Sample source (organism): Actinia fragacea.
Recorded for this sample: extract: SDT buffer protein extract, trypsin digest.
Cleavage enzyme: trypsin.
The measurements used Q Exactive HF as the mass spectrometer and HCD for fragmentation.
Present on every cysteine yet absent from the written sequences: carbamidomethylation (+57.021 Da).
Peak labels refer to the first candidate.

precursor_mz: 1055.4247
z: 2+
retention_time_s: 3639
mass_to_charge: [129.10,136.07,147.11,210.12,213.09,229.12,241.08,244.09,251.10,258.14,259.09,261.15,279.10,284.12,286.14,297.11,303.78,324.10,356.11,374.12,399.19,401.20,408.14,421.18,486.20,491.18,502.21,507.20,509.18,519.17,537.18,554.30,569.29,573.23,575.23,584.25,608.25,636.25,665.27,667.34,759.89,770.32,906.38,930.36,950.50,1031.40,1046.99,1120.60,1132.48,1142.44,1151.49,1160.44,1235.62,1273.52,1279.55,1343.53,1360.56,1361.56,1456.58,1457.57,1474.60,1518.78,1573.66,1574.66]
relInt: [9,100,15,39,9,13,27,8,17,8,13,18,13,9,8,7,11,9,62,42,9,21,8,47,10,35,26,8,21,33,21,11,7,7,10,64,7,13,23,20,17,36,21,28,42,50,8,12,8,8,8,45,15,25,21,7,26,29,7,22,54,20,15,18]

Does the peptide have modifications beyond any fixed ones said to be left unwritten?
No modification to report.

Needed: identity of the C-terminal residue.
Lysine, symbol K.

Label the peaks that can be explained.
147.11 -> y1, 261.15 -> y2, 421.18 -> y3, 584.25 -> y4, 770.32 -> y5, 930.36 -> y6, 1031.40 -> y7, 1160.44 -> y8, 1273.52 -> y9, 1360.56 -> y10, 1474.60 -> y11, 1573.66 -> y12, 259.09 -> b2, 374.12 -> b3, 537.18 -> b4, 636.25 -> b5, 129.10 -> y1-H2O, 1142.44 -> y8-H2O, 1343.53 -> y10-NH3, 1456.58 -> y11-H2O, 1457.57 -> y11-NH3, 241.08 -> b2-H2O, 356.11 -> b3-H2O, 519.17 -> b4-H2O, 509.18 -> a4, 608.25 -> a5, 251.10 -> internal DY-CO, 279.10 -> internal DY, 324.10 -> internal YC, 408.14 -> internal EDY, 507.20 -> internal EDYV, 136.07 -> immonium Y, 1361.56 -> y10 13C, 1574.66 -> y12 13C

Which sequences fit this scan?
#1 EEDYVNSLETCWYCNK (prob. 0.99)

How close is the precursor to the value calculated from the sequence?
The error is -5.1 ppm, given a calculated m/z of 1055.4301.